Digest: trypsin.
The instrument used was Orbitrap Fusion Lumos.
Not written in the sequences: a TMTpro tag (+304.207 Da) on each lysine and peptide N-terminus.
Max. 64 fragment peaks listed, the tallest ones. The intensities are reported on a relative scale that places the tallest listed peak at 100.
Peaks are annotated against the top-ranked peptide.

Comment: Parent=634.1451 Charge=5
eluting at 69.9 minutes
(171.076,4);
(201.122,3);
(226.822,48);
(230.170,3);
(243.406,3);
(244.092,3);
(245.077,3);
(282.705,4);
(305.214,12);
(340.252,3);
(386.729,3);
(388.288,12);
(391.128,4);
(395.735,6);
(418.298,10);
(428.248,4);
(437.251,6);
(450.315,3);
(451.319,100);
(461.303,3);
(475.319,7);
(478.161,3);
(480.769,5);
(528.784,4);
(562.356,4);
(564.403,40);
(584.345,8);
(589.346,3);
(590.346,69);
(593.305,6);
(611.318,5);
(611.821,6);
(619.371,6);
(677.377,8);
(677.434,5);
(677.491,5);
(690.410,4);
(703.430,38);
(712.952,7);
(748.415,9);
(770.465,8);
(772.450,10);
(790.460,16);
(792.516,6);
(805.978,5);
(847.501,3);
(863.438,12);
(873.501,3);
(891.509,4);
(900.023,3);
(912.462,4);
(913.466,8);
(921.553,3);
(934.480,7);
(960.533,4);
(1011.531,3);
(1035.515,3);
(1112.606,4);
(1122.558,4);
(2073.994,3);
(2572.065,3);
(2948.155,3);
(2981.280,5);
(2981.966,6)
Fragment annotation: 451.319 -> y1+; 564.403 -> y2+; 282.705 -> y2++; 677.491 -> y3+; 792.516 -> y4+; 921.553 -> y5+; 677.434 -> y6++; 712.952 -> y7++; 770.465 -> y8++; 805.978 -> y9++; 900.023 -> y11++; 418.298 -> b1+; 475.319 -> b2+; 590.346 -> b3+; 703.430 -> b4+; 790.460 -> b5+; 891.509 -> b6+; 847.501 -> y10-H2O++; 772.450 -> b5-H2O+; 873.501 -> b6-H2O+; 960.533 -> b7-H2O+; 562.356 -> a3+; 201.122 -> internal-IS; 244.092 -> internal-NE; 245.077 -> internal-ED; 391.128 -> internal-NEM[Oxidation]; 478.161 -> internal-SNEM[Oxidation]; 619.371 -> internal-DAK; 677.377 -> internal-KED; 690.410 -> internal-ADAK; 748.415 -> internal-DAKE; 305.214 -> intact tag
Ranked matches:
1. IGDISTSNEM[Oxidation]STADAKEDLIK (prob. 99%)
Mass error: -0.2 ppm
Matched intensity: 67%
Bonds covered: 16 of 20
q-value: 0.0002
Order not fixed by the main ion series: S7-M10, S11-T12